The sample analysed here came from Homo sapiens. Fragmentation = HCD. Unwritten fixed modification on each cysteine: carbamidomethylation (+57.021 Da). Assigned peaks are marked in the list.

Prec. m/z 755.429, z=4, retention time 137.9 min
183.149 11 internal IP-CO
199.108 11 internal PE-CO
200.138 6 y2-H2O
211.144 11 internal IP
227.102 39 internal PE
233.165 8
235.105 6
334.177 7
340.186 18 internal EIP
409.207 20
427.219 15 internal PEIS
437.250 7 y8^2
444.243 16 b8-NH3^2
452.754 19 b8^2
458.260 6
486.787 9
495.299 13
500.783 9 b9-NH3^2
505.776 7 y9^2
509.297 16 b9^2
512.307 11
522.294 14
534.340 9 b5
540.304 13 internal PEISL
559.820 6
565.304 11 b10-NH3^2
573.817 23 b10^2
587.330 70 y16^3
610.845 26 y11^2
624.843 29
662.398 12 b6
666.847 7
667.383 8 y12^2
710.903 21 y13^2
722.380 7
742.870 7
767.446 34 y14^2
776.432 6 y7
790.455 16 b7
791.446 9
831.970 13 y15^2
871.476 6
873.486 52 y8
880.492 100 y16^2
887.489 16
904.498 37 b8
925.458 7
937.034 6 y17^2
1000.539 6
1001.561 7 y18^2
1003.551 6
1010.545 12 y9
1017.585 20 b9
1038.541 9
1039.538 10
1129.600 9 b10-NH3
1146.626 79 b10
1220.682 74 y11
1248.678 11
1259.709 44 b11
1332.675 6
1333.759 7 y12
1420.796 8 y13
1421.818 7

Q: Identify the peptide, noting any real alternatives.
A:
  GLLHLQQNIEIPEISLPIHPMITNVAK | high

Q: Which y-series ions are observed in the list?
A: y7, y8, y9, y11, y12, y13, y14, y15, y16, y17 and y18.